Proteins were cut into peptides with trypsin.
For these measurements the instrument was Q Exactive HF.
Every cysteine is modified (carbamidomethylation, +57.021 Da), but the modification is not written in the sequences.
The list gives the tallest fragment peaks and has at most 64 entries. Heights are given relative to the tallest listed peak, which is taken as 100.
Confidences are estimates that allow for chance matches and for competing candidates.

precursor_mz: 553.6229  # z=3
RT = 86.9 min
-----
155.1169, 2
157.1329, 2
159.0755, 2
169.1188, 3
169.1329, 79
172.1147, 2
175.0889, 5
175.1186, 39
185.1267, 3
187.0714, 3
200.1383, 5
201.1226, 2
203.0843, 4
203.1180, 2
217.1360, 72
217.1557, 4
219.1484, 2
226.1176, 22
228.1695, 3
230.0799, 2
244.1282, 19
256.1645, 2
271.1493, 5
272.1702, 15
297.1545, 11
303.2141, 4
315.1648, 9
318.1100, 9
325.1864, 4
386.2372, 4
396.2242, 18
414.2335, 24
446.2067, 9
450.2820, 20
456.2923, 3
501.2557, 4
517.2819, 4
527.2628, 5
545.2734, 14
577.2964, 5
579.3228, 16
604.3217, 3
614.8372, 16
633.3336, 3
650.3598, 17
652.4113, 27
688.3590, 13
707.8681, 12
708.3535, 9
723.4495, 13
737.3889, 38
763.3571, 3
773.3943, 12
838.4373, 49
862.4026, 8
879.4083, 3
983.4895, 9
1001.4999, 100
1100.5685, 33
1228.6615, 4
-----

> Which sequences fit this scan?
- IMADKVYTSAEFKR (0.99)

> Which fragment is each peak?
175.1186 [y1]; 303.2141 [y2]; 450.2820 [y3]; 579.3228 [y4]; 650.3598 [y5]; 737.3889 [y6]; 838.4373 [y7]; 1001.4999 [y8]; 501.2557 [y8^2]; 1100.5685 [y9]; 1228.6615 [y10]; 614.8372 [y10^2]; 707.8681 [y12^2]; 773.3943 [y13^2]; 633.3336 [y5-NH3]; 983.4895 [y8-H2O]; 217.1360 [a2]; 159.0755 [internal SA]; 175.0889 [internal MA-CO]; 187.0714 [internal AD]; 203.0843 [internal MA]; 228.1695 [internal KV]; 244.1282 [internal DK]; 315.1648 [internal ADK]; 318.1100 [internal MAD]; 414.2335 [internal ADKV]; 446.2067 [internal MADK]

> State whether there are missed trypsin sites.
2 (after K5 and K13).

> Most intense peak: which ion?
The identity of the m/z 1001.4999 peak is y8: the last 8 residues (YTSAEFKR), charge 1+.

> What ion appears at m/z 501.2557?
m/z 501.2557 represents y8^2, namely the last 8 residues (YTSAEFKR), charge 2+.